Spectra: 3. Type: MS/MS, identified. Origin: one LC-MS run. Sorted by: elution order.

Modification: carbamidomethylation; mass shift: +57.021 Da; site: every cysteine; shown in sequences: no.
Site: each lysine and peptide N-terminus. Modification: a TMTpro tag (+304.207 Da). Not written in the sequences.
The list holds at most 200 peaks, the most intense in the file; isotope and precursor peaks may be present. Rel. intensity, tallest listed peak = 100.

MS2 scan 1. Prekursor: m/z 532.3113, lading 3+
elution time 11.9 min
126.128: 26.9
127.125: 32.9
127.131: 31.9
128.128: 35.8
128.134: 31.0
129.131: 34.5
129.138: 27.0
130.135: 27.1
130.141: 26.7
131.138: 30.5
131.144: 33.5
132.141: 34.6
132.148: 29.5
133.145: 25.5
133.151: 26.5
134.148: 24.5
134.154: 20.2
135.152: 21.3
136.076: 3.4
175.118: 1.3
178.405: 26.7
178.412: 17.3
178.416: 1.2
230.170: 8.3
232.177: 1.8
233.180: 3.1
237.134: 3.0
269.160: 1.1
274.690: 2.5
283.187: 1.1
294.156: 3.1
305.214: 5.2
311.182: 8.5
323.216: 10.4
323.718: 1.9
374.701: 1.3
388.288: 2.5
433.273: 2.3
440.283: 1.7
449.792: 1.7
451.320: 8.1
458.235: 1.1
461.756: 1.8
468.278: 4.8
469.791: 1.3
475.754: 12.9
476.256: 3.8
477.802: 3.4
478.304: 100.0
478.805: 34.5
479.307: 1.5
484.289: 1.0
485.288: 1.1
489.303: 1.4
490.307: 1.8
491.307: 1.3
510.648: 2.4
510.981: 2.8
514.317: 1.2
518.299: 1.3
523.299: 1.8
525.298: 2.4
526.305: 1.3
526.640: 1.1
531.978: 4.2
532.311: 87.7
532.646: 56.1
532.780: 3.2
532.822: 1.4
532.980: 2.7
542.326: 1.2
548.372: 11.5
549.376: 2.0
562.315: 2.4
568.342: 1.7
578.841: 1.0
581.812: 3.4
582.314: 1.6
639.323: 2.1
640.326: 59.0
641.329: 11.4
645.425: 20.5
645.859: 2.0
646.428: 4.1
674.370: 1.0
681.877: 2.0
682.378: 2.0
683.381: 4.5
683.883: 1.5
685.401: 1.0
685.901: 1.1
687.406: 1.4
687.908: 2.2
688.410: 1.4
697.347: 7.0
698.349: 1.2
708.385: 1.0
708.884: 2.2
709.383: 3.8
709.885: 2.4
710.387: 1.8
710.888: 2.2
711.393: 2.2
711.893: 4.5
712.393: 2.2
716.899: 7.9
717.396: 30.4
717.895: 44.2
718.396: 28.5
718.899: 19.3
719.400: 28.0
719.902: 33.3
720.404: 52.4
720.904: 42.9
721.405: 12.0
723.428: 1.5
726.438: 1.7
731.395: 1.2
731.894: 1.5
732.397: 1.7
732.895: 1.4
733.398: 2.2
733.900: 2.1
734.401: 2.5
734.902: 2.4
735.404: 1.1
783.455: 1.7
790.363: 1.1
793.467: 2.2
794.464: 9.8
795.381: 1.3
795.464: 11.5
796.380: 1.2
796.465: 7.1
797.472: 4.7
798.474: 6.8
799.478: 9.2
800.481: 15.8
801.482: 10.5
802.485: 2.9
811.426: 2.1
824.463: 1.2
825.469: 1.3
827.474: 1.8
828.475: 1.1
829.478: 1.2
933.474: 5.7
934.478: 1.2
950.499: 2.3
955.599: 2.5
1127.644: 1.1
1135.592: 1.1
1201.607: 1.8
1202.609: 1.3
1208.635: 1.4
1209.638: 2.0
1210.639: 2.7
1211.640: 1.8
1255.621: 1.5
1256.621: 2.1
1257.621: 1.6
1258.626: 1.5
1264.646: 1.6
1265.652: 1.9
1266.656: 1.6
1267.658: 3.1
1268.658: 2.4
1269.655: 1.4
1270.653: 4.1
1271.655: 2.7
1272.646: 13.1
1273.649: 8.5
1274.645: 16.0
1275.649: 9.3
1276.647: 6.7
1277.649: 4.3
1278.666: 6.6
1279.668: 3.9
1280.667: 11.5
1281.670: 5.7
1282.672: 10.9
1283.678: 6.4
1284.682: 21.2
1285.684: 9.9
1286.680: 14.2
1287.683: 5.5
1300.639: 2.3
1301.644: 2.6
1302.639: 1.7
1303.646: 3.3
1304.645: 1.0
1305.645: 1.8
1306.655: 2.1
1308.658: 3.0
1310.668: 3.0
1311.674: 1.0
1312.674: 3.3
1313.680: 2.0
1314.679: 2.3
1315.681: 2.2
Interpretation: YGDGPRPPK (99%)
Peak annotations: 451.320: y1 | 548.372: y2 | 274.690: y2^2+ | 645.425: y3 | 323.216: y3^2+ | 449.792: y5^2+ | 955.599: y6 | 478.304: y6^2+ | 1127.644: y8 | 468.278: b1 | 525.298: b2 | 640.326: b3 | 697.347: b4 | 950.499: b6 | 475.754: b6^2+ | 469.791: y6-NH3^2+ | 933.474: b6-NH3 | 440.283: a1 | 532.311: prec^3+ | 311.182: internal-GPR | 136.076: immonium Y | 305.214: intact tag | 126.128: tag reporter | 127.125: tag reporter | 127.131: tag reporter | 128.128: tag reporter | 128.134: tag reporter | 129.131: tag reporter | 129.138: tag reporter | 130.135: tag reporter | 130.141: tag reporter | 131.138: tag reporter | 131.144: tag reporter | 132.141: tag reporter | 132.148: tag reporter | 133.145: tag reporter | 133.151: tag reporter | 134.148: tag reporter | 134.154: tag reporter | 135.152: tag reporter | 323.718: y3^2+ 13C | 476.256: b6^2+ 13C | 478.805: y6^2+ 13C | 479.307: y6^2+ 13C2 | 526.305: b2 13C | 532.646: prec^3+ 13C | 532.980: prec^3+ 13C2 | 549.376: y2 13C | 641.329: b3 13C | 646.428: y3 13C | 698.349: b4 13C | 934.478: b6-NH3 13C

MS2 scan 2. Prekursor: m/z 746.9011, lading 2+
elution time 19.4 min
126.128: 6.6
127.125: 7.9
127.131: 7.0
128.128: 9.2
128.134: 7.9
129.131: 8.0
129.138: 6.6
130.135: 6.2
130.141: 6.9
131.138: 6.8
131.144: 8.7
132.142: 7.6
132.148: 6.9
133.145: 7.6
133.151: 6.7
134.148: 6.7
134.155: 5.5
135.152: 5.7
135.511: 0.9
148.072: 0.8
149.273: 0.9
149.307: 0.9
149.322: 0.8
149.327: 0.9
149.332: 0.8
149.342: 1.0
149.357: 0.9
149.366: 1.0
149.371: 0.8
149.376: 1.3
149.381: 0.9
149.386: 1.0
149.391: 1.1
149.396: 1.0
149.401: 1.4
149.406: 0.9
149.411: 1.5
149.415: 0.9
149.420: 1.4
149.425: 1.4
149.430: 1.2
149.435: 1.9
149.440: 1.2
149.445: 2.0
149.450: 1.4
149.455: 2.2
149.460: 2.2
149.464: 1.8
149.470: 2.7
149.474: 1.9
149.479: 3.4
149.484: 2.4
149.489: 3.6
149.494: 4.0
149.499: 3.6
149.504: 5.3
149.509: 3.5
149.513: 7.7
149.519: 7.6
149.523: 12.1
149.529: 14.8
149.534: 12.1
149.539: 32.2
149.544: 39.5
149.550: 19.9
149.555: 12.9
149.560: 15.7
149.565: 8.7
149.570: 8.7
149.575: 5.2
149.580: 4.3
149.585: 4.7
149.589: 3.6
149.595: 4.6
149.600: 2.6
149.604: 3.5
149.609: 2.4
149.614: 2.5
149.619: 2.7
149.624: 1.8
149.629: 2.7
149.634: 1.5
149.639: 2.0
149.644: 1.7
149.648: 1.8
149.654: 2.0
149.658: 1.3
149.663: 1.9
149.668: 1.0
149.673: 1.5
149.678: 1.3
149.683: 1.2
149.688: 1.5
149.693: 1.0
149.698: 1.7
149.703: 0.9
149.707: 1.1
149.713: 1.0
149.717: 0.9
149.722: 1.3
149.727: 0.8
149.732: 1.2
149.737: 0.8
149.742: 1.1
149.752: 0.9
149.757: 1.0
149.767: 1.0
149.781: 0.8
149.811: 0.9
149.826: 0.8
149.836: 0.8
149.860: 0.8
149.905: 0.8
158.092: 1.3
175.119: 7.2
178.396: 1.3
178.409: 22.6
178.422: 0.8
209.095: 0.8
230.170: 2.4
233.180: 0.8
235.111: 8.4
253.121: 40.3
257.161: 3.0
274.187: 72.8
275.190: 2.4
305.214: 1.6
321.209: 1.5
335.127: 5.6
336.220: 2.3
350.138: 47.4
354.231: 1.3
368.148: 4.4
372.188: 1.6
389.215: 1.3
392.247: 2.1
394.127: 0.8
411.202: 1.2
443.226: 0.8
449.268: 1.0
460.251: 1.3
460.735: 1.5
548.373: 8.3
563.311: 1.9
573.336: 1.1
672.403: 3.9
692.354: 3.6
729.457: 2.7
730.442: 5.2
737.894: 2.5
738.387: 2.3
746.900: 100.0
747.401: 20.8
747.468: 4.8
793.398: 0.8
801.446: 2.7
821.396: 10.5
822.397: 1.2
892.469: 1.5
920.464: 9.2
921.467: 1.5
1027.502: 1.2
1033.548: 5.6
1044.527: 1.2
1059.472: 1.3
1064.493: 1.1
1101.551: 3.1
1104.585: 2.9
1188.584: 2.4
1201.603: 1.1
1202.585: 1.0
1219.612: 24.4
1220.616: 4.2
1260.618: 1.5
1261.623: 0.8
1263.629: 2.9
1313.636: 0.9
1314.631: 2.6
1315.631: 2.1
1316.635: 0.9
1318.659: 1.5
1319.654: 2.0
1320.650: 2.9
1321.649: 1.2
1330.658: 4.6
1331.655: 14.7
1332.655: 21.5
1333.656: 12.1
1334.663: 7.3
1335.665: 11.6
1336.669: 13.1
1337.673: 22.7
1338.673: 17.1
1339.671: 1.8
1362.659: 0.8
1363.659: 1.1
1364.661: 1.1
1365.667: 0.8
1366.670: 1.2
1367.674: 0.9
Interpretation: SGNEEVLADVR (99%)
Peak annotations: 175.119: y1 | 274.187: y2 | 389.215: y3 | 460.251: y4 | 573.336: y5 | 672.403: y6 | 801.446: y7 | 1044.527: y9 | 1101.551: y10 | 392.247: b1 | 449.268: b2 | 563.311: b3 | 692.354: b4 | 821.396: b5 | 920.464: b6 | 1033.548: b7 | 1104.585: b8 | 1219.612: b9 | 158.092: y1-NH3 | 257.161: y2-NH3 | 372.188: y3-NH3 | 443.226: y4-NH3 | 1027.502: y9-NH3 | 1201.603: b9-H2O | 1202.585: b9-NH3 | 793.398: a5 | 892.469: a6 | 737.894: prec-H2O^2+ | 746.900: prec^2+ | 305.214: intact tag | 126.128: tag reporter | 127.125: tag reporter | 127.131: tag reporter | 128.128: tag reporter | 128.134: tag reporter | 129.131: tag reporter | 129.138: tag reporter | 130.135: tag reporter | 130.141: tag reporter | 131.138: tag reporter | 131.144: tag reporter | 132.142: tag reporter | 132.148: tag reporter | 133.145: tag reporter | 133.151: tag reporter | 134.148: tag reporter | 134.155: tag reporter | 135.152: tag reporter | 275.190: y2 13C | 747.401: prec^2+ 13C | 822.397: b5 13C | 921.467: b6 13C | 1220.616: b9 13C

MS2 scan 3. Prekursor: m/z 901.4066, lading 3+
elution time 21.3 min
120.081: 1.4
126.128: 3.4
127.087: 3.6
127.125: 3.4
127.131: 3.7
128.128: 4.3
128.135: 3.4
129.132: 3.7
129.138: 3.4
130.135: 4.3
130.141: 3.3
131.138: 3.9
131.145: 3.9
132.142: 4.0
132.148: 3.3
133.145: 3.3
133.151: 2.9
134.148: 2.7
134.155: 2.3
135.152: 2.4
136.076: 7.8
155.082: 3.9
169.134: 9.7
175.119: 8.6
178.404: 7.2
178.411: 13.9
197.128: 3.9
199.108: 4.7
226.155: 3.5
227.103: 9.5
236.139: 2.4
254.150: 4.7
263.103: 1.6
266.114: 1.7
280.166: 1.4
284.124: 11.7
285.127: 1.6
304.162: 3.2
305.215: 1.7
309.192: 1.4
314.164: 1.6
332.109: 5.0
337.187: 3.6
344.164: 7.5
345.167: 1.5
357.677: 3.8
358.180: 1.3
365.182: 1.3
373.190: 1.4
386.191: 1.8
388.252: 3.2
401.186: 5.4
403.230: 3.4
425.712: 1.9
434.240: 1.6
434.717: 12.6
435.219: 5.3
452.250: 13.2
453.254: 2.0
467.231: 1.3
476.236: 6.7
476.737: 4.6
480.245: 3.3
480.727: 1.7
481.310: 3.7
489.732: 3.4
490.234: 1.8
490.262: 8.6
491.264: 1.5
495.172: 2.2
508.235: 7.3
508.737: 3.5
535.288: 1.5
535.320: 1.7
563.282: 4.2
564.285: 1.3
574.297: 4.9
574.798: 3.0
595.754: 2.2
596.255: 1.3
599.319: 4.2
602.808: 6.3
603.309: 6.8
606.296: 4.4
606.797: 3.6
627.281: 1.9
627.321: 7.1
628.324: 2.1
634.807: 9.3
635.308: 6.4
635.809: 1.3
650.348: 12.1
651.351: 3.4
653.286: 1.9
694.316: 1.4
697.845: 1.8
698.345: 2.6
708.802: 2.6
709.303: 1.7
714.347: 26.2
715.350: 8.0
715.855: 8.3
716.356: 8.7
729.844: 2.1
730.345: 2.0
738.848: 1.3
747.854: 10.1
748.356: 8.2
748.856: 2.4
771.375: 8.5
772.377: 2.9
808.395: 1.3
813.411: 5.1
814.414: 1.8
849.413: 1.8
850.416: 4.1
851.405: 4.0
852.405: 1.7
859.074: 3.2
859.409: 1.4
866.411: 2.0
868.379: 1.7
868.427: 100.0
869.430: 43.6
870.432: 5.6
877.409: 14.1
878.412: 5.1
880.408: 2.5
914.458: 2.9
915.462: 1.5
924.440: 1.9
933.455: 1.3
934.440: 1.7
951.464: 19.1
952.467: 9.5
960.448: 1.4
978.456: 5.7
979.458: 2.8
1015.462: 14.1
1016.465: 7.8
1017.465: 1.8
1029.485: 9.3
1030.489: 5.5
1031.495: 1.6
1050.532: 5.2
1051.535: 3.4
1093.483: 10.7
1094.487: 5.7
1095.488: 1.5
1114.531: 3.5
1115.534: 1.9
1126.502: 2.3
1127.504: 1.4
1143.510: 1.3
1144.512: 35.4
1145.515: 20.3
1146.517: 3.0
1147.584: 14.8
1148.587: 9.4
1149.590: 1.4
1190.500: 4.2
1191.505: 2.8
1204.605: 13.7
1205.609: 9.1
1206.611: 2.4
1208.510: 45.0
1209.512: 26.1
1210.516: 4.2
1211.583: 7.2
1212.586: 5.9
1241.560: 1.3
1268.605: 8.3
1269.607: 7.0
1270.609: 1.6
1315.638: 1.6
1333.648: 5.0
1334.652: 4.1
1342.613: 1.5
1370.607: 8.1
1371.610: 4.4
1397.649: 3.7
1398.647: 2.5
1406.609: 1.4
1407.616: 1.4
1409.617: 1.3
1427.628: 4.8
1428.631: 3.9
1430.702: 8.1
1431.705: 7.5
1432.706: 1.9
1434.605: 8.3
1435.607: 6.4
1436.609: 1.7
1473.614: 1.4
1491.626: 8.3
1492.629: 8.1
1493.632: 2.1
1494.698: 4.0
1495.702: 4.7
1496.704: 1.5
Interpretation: M(ox)FDYTDDPEGPVM(ox)PGSHSVER (99%)
Peak annotations: 175.119: y1 | 304.162: y2 | 403.230: y3 | 490.262: y4 | 627.321: y5 | 314.164: y5^2+ | 357.677: y6^2+ | 771.375: y7 | 386.191: y7^2+ | 868.427: y8 | 434.717: y8^2+ | 1015.462: y9 | 508.235: y9^2+ | 1114.531: y10 | 1211.583: y11 | 606.296: y11^2+ | 1268.605: y12 | 634.807: y12^2+ | 1397.649: y13 | 1494.698: y14 | 747.854: y14^2+ | 452.250: b1 | 599.319: b2 | 714.347: b3 | 877.409: b4 | 978.456: b5 | 1093.483: b6 | 1208.510: b7 | 1434.605: b9 | 1491.626: b10 | 850.416: y8-H2O | 851.405: y8-NH3 | 425.712: y8-H2O^2+ | 951.464: y9-CH4SO | 476.236: y9-CH4SO^2+ | 1050.532: y10-CH4SO | 1147.584: y11-CH4SO | 574.297: y11-CH4SO^2+ | 1204.605: y12-CH4SO | 602.808: y12-CH4SO^2+ | 1333.648: y13-CH4SO | 1430.702: y14-CH4SO | 715.855: y14-CH4SO^2+ | 738.848: y14-H2O^2+ | 535.320: b2-CH4SO | 650.348: b3-CH4SO | 813.411: b4-CH4SO | 914.458: b5-CH4SO | 960.448: b5-H2O | 1029.485: b6-CH4SO | 1144.512: b7-CH4SO | 1190.500: b7-H2O | 1241.560: b8-CH4SO | 1370.607: b9-CH4SO | 1427.628: b10-CH4SO | 1473.614: b10-H2O | 849.413: a4 | 1406.609: a9 | 127.087: internal-GP-CO | 155.082: internal-GP | 169.134: internal-PV-CO | 197.128: internal-PV | 199.108: internal-PE-CO | 227.103: internal-PE | 254.150: internal-GPV | 263.103: internal-FD | 266.114: internal-PEG-H2O | 284.124: internal-PEG | 332.109: internal-TDD | 344.164: internal-PVM(ox) | 401.186: internal-GPVM(ox) | 480.245: internal-PEGPV | 495.172: internal-DYTD | 627.281: internal-PEGPVM(ox) | 120.081: immonium F | 136.076: immonium Y | 305.215: intact tag | 126.128: tag reporter | 127.125: tag reporter | 127.131: tag reporter | 128.128: tag reporter | 128.135: tag reporter | 129.132: tag reporter | 129.138: tag reporter | 130.135: tag reporter | 130.141: tag reporter | 131.138: tag reporter | 131.145: tag reporter | 132.142: tag reporter | 132.148: tag reporter | 133.145: tag reporter | 133.151: tag reporter | 134.148: tag reporter | 134.155: tag reporter | 135.152: tag reporter | 285.127: internal-PEG 13C | 345.167: internal-PVM(ox) 13C | 358.180: y6^2+ 13C | 435.219: y8^2+ 13C | 453.254: b1 13C | 476.737: y9-CH4SO^2+ 13C | 491.264: y4 13C | 508.737: y9^2+ 13C | 574.798: y11-CH4SO^2+ 13C | 603.309: y12-CH4SO^2+ 13C | 606.797: y11^2+ 13C | 628.324: y5 13C | 635.308: y12^2+ 13C | 635.809: y12^2+ 13C2 | 651.351: b3-CH4SO 13C | 715.350: b3 13C | 716.356: y14-CH4SO^2+ 13C | 748.356: y14^2+ 13C | 748.856: y14^2+ 13C2 | 772.377: y7 13C | 814.414: b4-CH4SO 13C | 852.405: y8-NH3 13C | 869.430: y8 13C | 870.432: y8 13C2 | 878.412: b4 13C | 915.462: b5-CH4SO 13C | 952.467: y9-CH4SO 13C | 979.458: b5 13C | 1016.465: y9 13C | 1017.465: y9 13C2 | 1030.489: b6-CH4SO 13C | 1031.495: b6-CH4SO 13C2 | 1051.535: y10-CH4SO 13C | 1094.487: b6 13C | 1095.488: b6 13C2 | 1115.534: y10 13C | 1145.515: b7-CH4SO 13C | 1146.517: b7-CH4SO 13C2 | 1148.587: y11-CH4SO 13C | 1149.590: y11-CH4SO 13C2 | 1191.505: b7-H2O 13C | 1205.609: y12-CH4SO 13C | 1206.611: y12-CH4SO 13C2 | 1209.512: b7 13C | 1210.516: b7 13C2 | 1212.586: y11 13C | 1269.607: y12 13C | 1270.609: y12 13C2 | 1334.652: y13-CH4SO 13C | 1371.610: b9-CH4SO 13C | 1398.647: y13 13C | 1407.616: a9 13C | 1428.631: b10-CH4SO 13C | 1431.705: y14-CH4SO 13C | 1432.706: y14-CH4SO 13C2 | 1435.607: b9 13C | 1436.609: b9 13C2 | 1492.629: b10 13C | 1493.632: b10 13C2 | 1495.702: y14 13C | 1496.704: y14 13C2

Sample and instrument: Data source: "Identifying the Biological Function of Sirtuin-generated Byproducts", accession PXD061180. The sample is from Homo sapiens. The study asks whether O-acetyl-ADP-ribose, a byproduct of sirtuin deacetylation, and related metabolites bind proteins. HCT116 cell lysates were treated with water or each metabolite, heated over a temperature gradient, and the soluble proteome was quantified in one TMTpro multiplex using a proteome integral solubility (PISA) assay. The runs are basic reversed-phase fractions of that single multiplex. Conditions of this sample: strain: HCT116; material: cell lysate; extract: soluble fraction after 48-58 °C heat gradient; multiplexed treatments: water control, O-acetyl-ADP-ribose, ADP-ribose, nicotinamide, NAD, AMP (1 mM each). The protein sample was treated with trypsin for digestion. Spectra from Orbitrap Fusion Lumos, fragmentation method HCD.